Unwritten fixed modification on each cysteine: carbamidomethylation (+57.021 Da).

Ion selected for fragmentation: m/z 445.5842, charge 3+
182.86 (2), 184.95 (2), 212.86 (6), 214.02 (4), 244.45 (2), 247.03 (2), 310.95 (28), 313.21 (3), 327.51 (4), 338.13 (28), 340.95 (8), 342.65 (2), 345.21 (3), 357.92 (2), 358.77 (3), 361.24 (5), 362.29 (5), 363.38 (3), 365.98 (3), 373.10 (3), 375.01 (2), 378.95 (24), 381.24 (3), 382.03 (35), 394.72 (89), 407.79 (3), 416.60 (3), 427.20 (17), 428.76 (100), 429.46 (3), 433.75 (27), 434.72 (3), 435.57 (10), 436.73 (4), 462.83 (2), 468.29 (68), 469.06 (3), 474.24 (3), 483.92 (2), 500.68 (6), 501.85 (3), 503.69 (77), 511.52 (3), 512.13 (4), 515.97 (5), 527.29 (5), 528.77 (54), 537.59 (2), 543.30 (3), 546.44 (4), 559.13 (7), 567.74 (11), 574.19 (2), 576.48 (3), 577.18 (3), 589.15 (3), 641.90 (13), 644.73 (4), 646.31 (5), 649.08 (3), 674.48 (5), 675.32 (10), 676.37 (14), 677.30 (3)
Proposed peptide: EAQAFIEAVKTK 99%
Monoisotopic mass: 1333.7242 Da; Share of listed intensity explained: 40%
Assigned peaks: y(7)++ 394.72, y(9)++ 503.69, y(8)++ 468.29, y(6)++ 338.13, y(10)+++ 378.95, y(10)++ 567.74, y(6) 675.32, y(5) 546.44

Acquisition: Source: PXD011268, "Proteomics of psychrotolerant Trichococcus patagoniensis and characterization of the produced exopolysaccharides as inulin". Sample from Trichococcus patagoniensis. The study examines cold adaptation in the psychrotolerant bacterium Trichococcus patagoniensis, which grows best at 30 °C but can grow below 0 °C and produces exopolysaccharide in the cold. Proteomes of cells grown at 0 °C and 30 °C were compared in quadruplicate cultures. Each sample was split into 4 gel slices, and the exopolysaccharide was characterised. Sample details: strain: DSM 18806T; material: cells; treatment: growth at 30 °C; extract: French press lysate, in-gel tryptic digest; fraction: gel slice c. Digestion protease: trypsin. The fragmentation method was CID, and the measurements were made on LTQ Orbitrap. MS2 resolution: low (0.5 m/z tolerance).